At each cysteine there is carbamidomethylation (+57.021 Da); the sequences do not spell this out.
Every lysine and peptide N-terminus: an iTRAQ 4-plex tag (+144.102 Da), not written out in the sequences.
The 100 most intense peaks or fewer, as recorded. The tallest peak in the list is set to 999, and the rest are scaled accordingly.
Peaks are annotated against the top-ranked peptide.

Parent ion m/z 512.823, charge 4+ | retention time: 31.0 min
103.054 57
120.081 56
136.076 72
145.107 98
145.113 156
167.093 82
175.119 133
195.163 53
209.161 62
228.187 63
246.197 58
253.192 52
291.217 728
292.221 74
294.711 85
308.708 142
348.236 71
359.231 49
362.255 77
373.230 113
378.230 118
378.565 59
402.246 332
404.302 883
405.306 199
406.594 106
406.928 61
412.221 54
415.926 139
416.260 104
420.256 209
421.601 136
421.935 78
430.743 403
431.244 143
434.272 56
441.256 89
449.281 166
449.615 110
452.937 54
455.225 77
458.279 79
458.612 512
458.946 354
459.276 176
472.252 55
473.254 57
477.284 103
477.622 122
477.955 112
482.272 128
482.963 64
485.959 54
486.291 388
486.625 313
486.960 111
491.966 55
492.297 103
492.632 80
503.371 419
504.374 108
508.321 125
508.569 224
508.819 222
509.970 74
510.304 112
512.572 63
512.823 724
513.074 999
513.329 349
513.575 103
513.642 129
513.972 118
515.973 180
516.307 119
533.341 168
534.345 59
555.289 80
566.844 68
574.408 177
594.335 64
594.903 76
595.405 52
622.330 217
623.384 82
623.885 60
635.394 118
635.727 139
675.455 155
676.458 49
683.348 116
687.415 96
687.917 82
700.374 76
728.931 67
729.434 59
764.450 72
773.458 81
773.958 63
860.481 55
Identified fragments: y1 at 291.22, y2 at 404.30, y3 at 503.37, y4 at 574.41, y5 at 675.46, y8^2 at 594.90, b1^2 at 209.16, b3^2 at 308.71, b4^2 at 373.23, b5 at 860.48, b5^2 at 430.74, b6^2 at 566.84, b6^3 at 378.23, b7^2 at 623.38, b7^3 at 415.93, b8^2 at 687.42, b8^3 at 458.61, b9^3 at 492.30, b10^2 at 773.46, b10^3 at 515.97, b9-H2O^2 at 728.93, b10-H2O^2 at 764.45, p-H2O^4 at 508.32, p-NH3^4 at 508.57, p^4 at 512.82, y1+i at 292.22, b6^3+i at 378.57, y2+i at 405.31, b7^3+i at 416.26, b5^2+i at 431.24, b8^3+i at 458.95, b9^3+i at 492.63, y3+i at 504.37, p-NH3^4+i at 508.82, p^4+i at 513.07, p^4+2i at 513.33, p^4+3i at 513.58, b10^3+i at 516.31, y8^2+i at 595.41, b7^2+i at 623.89, y5+i at 676.46, b8^2+i at 687.92, b9-H2O^2+i at 729.43, b10^2+i at 773.96
Proposed peptide: KAQEDKLQTAVLK
Est. probability: 0.90
Formula: C80[13C]12H162N22[15N]4O25
Calculated monoisotopic mass: 2047.2488 Da
Bond coverage: 11 of 12
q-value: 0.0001
Protein: Caldesmon (CALD1, Q05682)
Location: 422-434
Order taken from the database: A2-Q3

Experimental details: Organism of origin: Homo sapiens. Experimental condition: material: brain vessel tissue; groups in itraq mix: control and three intracranial aneurysm subgroups (pooled). Protein digestion was performed with trypsin. Acquisition: HCD on LTQ Orbitrap.